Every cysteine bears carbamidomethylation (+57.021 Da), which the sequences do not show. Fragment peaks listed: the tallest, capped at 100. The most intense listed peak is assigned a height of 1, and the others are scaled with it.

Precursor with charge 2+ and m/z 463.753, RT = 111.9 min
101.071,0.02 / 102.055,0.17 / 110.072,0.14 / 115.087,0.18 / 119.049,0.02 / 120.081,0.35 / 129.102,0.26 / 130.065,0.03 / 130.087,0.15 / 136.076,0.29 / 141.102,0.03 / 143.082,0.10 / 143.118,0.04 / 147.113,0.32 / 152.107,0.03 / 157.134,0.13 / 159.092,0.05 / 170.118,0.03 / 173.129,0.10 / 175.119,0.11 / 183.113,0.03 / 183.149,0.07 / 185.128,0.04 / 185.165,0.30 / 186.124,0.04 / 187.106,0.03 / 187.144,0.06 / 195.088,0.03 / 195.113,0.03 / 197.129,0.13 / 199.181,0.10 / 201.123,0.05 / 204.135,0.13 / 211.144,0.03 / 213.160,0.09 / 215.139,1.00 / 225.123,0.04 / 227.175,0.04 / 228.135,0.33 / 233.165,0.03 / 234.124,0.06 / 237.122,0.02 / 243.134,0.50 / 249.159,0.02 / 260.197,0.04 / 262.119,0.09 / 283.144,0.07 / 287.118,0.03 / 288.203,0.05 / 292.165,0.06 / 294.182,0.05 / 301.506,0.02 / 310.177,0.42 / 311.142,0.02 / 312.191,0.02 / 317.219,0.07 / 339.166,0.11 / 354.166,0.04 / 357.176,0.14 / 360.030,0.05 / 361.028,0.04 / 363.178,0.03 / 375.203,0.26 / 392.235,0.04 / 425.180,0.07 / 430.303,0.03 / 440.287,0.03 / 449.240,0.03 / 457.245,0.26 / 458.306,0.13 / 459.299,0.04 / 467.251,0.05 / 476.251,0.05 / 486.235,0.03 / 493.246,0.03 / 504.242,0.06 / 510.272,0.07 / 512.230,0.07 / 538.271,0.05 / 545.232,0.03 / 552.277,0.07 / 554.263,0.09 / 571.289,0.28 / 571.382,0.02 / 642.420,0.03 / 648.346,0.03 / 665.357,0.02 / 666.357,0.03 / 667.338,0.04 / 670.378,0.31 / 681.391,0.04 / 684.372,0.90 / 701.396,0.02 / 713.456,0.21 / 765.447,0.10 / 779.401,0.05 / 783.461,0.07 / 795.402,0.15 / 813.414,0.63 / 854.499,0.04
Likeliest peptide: LELNFYK
Certainty: 99%
Chemical formula: C45H67N9O12; Calculated monoisotopic mass: 925.4909 Da; Backbone bonds with an ion: 6 of 6; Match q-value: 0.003; Observed mass: 925.491 Da; Order not shown by the fragments: none
Fragment annotation: 215.139 a2 | 684.372 y5 | 813.414 y6 | 243.134 b2 | 310.177 y2 | 120.081 immonium F | 228.135 int(LN) | 147.113 y1 | 136.076 immonium Y | 571.289 y4 | 457.245 y3 | 375.203 int(LNF) | 129.102 y1-H2O | 102.055 immonium E | 795.402 y6-H2O | 130.087 y1-NH3 | 357.176 int(ELN) | 339.166 int(ELN-H2O) | 262.119 int(NF) | 554.263 y4-NH3 | 425.180 int(NFY) | 283.144 int(FY-CO) | 234.124 int(NF-CO) | 292.165 y2-H2O | 504.242 int(ELNF) | 225.123 b2-H2O | 311.142 int(FY)

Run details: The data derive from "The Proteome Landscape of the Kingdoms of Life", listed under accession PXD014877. Recorded for this sample: organism: Gallus gallus; fraction: high-pH fraction 7. The protein sample was treated with trypsin for digestion. Acquired on Q Exactive with HCD.